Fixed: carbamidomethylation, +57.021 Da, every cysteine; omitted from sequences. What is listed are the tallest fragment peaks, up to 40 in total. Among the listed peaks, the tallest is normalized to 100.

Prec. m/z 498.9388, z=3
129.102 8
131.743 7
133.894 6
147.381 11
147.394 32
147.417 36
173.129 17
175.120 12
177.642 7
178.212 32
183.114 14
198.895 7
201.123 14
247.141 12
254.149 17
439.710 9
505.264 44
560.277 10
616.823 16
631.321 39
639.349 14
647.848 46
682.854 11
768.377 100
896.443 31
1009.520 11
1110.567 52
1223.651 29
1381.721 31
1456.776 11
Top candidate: LSALTLQHAQDAAR (0.99)
PTMs: none | Chemical formula: C63H107N21O21 | Monoisotopic mass: 1493.7950 Da | Matched intensity: 72%
Annotation: 768.377: y7, 1110.567: y10, 647.848: y12++, 505.264: y9++, 631.321: y6, 896.443: y8, 1381.721: y13, 1223.651: y11, 254.149: b3-H2O, 173.129: a2, 616.823: b12-NH3++, 201.123: b2, 183.114: b2-H2O, 175.120: y1, 1009.520: y9, 682.854: y13-NH3++, 560.277: y5

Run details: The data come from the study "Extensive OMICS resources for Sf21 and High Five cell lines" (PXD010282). Species in the dataset: Spodoptera frugiperda and Trichoplusia ni. Recorded for this sample: strain: High Five; material: cells; extract: tryptic peptides, high pH reversed-phase prefractionated; method: MaxQuant Andromeda peak list, HCD FTMS. The protease used was trypsin. Fragment m/z values are singly charged equivalents where a charge could be assigned, and as recorded otherwise.